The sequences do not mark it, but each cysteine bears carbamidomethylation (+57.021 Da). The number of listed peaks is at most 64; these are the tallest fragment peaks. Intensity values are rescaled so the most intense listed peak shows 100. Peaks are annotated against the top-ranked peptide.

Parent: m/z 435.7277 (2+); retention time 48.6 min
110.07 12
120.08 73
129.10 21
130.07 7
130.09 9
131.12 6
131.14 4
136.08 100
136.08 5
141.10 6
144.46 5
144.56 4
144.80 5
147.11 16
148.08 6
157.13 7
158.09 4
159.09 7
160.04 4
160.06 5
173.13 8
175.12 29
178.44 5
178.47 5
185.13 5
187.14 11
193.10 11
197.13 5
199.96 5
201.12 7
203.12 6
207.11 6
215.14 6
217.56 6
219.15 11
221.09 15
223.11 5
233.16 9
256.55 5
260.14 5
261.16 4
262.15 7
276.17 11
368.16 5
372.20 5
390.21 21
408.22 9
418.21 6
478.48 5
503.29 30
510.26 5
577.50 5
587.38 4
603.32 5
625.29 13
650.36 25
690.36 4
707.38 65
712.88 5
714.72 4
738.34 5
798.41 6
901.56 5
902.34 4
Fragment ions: y(1) +R at 175.12, y(2) +S at 262.15, y(3) +Q at 390.21, y(4) +L at 503.29, y(5) +F at 650.36, y(6) +G at 707.38, b(2) +YG at 221.09, b(3) +F at 368.16, y(1)-NH3 at 158.09, y(3)-H2O at 372.20, y(6)-NH3 at 690.36, a(2) at 193.10, internal FL-CO at 233.16, internal FL at 261.16, Imm-F at 120.08, Imm-Y at 136.08
Top candidate: YGFLQSR - almost certain, 99%
Modified residues: none
Elemental formula: C40H59N11O11
Explained intensity: 56%
Stretches of unproven order: none

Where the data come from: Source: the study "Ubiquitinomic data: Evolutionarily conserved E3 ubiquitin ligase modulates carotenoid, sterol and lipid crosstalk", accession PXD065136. Derived from Phaffia rhodozyma. Digestion: trypsin. MS2 spectra: HCD, acquired on Q Exactive HF-X.